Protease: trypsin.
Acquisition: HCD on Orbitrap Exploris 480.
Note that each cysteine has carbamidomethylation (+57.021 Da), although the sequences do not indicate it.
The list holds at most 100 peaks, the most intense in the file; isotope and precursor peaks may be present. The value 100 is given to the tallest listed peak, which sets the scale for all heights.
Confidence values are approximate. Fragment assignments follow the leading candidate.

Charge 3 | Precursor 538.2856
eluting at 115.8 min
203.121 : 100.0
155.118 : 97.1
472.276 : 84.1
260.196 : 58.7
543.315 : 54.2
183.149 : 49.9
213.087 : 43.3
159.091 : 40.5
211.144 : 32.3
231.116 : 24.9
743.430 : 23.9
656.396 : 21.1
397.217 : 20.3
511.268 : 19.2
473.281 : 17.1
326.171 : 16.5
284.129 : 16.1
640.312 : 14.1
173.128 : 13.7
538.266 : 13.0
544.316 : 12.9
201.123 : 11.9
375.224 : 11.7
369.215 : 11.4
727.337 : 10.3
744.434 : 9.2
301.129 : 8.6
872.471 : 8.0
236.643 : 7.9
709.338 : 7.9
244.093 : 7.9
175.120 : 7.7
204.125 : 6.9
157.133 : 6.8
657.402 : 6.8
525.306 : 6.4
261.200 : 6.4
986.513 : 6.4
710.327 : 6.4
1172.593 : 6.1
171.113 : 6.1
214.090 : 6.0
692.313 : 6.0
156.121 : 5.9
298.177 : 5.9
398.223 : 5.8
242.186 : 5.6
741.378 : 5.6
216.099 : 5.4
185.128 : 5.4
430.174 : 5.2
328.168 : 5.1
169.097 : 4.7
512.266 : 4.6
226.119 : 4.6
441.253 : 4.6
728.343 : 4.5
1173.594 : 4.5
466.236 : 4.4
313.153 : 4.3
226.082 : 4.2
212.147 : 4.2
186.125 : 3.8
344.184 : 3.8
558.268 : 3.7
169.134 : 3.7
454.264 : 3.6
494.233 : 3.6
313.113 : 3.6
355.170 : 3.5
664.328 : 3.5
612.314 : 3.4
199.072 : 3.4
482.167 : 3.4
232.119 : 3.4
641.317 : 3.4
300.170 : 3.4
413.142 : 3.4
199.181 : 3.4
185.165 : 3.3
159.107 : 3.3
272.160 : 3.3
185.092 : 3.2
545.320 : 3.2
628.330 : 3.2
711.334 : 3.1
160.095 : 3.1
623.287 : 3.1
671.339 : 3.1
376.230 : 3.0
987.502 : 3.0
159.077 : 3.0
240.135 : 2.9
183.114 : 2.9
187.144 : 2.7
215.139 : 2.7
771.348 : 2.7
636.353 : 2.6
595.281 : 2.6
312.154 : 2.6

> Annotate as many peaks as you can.
260.196 = y2 +IK, 375.224 = y3 +D, 472.276 = y4 +P, 236.643 = y4²⁺, 543.315 = y5 +A, 272.160 = y5²⁺, 656.396 = y6 +I, 743.430 = y7 +S, 872.471 = y8 +E, 986.513 = y9 +N, 1172.593 = y10 +W, 231.116 = b2 +VM, 328.168 = b3 +P, 441.253 = b4 +L, 741.378 = b6 +WN, 242.186 = y2-H2O, 454.264 = y4-H2O, 525.306 = y5-H2O, 203.121 = a2, 157.133 = internal IA-CO, 169.097 = internal AP, 173.128 = internal SI-CO, 183.114 = internal SI-H2O, 183.149 = internal PL-CO, 185.092 = internal PD-CO, 185.128 = internal IA, 201.123 = internal SI, 211.144 = internal PL, 213.087 = internal PD, 216.099 = internal NE-CO, 226.082 = internal NE-H2O, 244.093 = internal NE, 300.170 = internal LW, 301.129 = internal WN, 326.171 = internal PDI, 369.215 = internal SIAP, 430.174 = internal WNE, 511.268 = internal PLWN, 640.312 = internal PLWNE, 727.337 = internal PLWNES, 159.091 = Imm-W, 160.095 = Imm-W isotope, 204.125 = a2 isotope, 212.147 = internal PL isotope, 214.090 = internal PD isotope, 232.119 = b2 isotope, 261.200 = y2 isotope, 376.230 = y3 isotope, 473.281 = y4 isotope, 512.266 = internal PLWN isotope, 544.316 = y5 isotope, 545.320 = y5 2nd isotope, 641.317 = internal PLWNE isotope, 657.402 = y6 isotope, 728.343 = internal PLWNES isotope, 744.434 = y7 isotope, 1173.594 = y10 isotope

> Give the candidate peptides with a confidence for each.
- VMPLWNESIAPDIK: 0.99

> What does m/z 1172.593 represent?
m/z 1172.593 is labelled y10, which refers to the last 10 residues (WNESIAPDIK), charge 1+.

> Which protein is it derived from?
2,3-bisphosphoglycerate-dependent phosphoglycerate mutase (gpmA, Q1LRT9), residues 159 to 172.

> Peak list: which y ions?
y2, y3, y4, y5, y6, y7, y8, y9 and y10.

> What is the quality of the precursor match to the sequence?
The expected m/z is 538.2850, making the error +1.2 ppm.